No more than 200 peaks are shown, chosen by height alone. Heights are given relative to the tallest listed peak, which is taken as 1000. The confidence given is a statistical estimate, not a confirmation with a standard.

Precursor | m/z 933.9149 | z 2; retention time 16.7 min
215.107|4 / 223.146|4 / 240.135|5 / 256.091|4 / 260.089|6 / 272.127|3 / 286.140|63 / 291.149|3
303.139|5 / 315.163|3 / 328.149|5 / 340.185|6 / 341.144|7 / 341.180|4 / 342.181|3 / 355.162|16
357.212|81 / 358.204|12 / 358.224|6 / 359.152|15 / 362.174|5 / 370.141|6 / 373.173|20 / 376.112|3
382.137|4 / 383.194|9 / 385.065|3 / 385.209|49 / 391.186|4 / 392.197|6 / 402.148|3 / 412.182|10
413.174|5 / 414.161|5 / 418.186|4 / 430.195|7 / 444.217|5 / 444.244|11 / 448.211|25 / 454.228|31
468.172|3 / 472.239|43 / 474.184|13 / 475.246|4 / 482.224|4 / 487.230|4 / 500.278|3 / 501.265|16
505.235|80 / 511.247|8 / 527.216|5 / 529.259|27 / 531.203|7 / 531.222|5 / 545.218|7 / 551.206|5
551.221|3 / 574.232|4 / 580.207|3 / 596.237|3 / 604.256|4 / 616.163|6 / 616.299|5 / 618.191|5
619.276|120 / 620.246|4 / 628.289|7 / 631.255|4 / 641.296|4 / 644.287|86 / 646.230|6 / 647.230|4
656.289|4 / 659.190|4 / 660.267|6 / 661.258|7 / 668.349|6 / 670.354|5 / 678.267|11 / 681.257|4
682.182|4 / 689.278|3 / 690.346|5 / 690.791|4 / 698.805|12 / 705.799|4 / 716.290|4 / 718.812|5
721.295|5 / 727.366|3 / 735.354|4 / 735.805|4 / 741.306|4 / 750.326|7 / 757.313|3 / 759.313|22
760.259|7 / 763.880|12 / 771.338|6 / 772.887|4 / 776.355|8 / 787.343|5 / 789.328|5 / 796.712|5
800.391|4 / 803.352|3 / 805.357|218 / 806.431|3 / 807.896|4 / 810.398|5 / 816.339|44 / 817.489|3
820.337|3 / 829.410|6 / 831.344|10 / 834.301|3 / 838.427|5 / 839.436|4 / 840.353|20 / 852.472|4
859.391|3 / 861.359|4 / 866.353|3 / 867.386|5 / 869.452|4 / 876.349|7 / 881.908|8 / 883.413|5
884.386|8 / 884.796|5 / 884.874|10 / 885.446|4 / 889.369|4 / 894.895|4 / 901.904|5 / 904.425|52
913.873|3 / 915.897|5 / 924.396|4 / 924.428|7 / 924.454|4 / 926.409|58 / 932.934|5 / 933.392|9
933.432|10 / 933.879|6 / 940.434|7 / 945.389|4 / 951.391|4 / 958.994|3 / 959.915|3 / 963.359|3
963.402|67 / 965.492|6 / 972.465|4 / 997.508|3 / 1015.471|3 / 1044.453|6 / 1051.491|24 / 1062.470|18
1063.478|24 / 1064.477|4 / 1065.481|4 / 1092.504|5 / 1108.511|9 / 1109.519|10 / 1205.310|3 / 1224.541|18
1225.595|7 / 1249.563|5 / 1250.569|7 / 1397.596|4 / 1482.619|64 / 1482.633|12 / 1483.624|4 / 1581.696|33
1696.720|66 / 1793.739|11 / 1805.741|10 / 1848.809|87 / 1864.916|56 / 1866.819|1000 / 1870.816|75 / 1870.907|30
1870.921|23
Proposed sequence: VADVSGDNGFVWNGGTDR at M+1 [75%]; else VADVSGDNGFVWDGGTDR [15%]
The fragments do not clearly separate these candidates.
Measured neutral mass: 1865.815 Da (M+1 peak)
Explained peaks for the leading candidate: 260.09 (internal SGD) | 286.14 (b3) | 357.21 (a4) | 359.15 (internal DVSG) | 373.17 (internal ADVS) | 385.21 (b4) | 444.24 (a5) | 448.21 (y4) | 454.23 (b5-H2O) | 472.24 (b5) | 487.23 (y5-H2O) | 501.27 (a6) | 505.24 (y5) | 511.25 (b6-H2O) | 529.26 (b6) | 619.28 (y6) | 644.29 (b7) | 741.31 (b8-NH3) | 787.34 (y7-H2O) | 805.36 (y7) | 904.43 (y8) | 945.39 (b10-NH3) | 1044.45 (b11-NH3) | 1051.49 (y9) | 1108.51 (y10) | 1109.52 (y10 isotope)

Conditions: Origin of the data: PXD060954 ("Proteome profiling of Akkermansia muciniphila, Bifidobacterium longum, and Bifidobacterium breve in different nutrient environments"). Material from Akkermansia muciniphila ATCC BAA-835 was analysed. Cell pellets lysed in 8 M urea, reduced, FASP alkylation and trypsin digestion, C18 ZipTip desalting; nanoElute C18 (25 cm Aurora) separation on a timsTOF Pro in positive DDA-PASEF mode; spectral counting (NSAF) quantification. Proteolysis was carried out with trypsin. The instrument in this experiment was timsTOF Pro.